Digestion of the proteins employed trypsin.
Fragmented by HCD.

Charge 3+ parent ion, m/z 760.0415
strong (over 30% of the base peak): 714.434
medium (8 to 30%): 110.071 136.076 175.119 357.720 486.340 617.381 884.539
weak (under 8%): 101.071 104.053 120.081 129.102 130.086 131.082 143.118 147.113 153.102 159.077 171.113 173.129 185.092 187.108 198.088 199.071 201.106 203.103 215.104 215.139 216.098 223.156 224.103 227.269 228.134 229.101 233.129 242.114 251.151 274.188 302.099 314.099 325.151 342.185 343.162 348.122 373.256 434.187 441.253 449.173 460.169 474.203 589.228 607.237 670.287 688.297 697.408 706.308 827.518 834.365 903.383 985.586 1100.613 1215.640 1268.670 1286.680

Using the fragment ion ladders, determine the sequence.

From precursor m/z 760.0415 and charge 3+, the neutral mass comes to 2277.103 Da.

y series (read from the C-terminus; start 19.018, water plus a proton):
y1 175.119: +156.101 = R
y2 274.188: +99.069 = V
y3 373.256: +99.068 = V
y4 486.340: +113.084 = L/I
y5 617.381: +131.041 = M
y6 714.434: +97.053 = P
y7 827.518: +113.084 = L/I
y8 884.539: +57.021 = G
y9 985.586: +101.047 = T
y10 1100.613: +115.027 = D
y11 1215.640: +115.027 = D
y12 1286.680: +71.040 = A
Taking the last y ion from MH+ leaves 991.43 = unidentified residues

b series read N-terminus first; origin at a proton (1.007):
b2 159.077: +158.070 = tentatively A + S, or G + T, order unknown
b(n) 607.237: +448.160 = unidentified residues
b(n) 706.308: +99.071 = V
b(n) 834.365: +128.057 = Q

b 834.365 plus y 1286.680 differs from the neutral mass plus two protons by 158.07 = tentatively A + S, or G + T, order unknown

Result: [gap 158.070][gap 448.160]VQ[gap 158.07]ADDTGLPMLVVR, incomplete where a mass is shown. L stands for leucine or isoleucine, which have the same mass.

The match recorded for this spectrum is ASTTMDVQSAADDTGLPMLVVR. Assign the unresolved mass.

Gap 158.070 -> AS (158.069)
Gap 448.160 -> TTMD (448.163)
Gap 158.07 -> SA (158.069)
Calculated mass 2277.098 Da; observed 2277.103 Da.

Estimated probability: 99%
Annotated peaks: 175.119: y1, 274.188: y2, 373.256: y3, 486.340: y4, 617.381: y5, 714.434: y6, 357.720: y6++, 827.518: y7, 884.539: y8, 985.586: y9, 1100.613: y10, 1215.640: y11, 1286.680: y12, 159.077: b2, 607.237: b6, 706.308: b7, 834.365: b8, 697.408: y6-NH3, 1268.670: y12-H2O, 242.114: b3-H2O, 343.162: b4-H2O, 474.203: b5-H2O, 589.228: b6-H2O, 688.297: b7-H2O, 903.383: b9-H2O, 131.082: a2, 143.118: int(GL-CO), 171.113: int(GL), 185.092: int(TT-H2O), 187.108: int(DV-CO), 198.088: int(QS-H2O), 201.106: int(PM-CO), 203.103: int(TT), 215.104: int(DV), 216.098: int(QS), 228.134: int(VQ), 229.101: int(PM), 302.099: int(ADD), 342.185: int(LPM), 348.122: int(TMD), 441.253: int(PMLV), 449.173: int(TTMD), 101.071: Q immonium, 104.053: M immonium